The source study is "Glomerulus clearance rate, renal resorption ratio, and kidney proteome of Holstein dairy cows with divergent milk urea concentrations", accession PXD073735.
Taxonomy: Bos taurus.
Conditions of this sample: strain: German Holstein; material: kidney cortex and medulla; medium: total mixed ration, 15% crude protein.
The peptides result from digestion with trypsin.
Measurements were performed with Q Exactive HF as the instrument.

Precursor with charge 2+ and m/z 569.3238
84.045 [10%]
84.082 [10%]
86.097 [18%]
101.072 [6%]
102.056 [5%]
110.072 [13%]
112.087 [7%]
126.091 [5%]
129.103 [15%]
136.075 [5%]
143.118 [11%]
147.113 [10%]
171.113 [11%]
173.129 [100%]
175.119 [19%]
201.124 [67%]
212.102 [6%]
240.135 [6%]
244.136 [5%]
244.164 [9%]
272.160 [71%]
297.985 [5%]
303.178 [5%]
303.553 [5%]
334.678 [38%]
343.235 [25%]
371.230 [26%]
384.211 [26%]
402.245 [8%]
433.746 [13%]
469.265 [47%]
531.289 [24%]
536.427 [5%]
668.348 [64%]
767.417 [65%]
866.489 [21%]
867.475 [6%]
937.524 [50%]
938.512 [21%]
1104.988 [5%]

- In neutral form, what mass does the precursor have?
  1136.633 Da, where the mass equals 2 times (m/z − 1.00728).

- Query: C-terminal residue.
  That is arginine (R).

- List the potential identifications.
  TVAVVHEVQR
Match confidence: 99%

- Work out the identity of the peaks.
  84.045 → E-H2O immonium
101.072 → Q immonium
102.056 → E immonium
110.072 → H immonium
112.087 → R-NH3 immonium
143.118 → int. VA-CO
171.113 → int. VA
173.129 → a2
175.119 → y1
201.124 → b2
244.164 → a3
272.160 → b3
303.178 → y2
334.678 → y5++
343.235 → a4
371.230 → b4
384.211 → y6++
402.245 → y3
433.746 → y7++
469.265 → y8++
531.289 → y4
668.348 → y5
767.417 → y6
866.489 → y7
937.524 → y8

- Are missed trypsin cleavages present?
  No.

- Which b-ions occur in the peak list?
  b2, b3 and b4.

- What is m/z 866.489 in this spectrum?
  The peak at m/z 866.489 belongs to y7, i.e. the last 7 residues (VVHEVQR), charge 1+.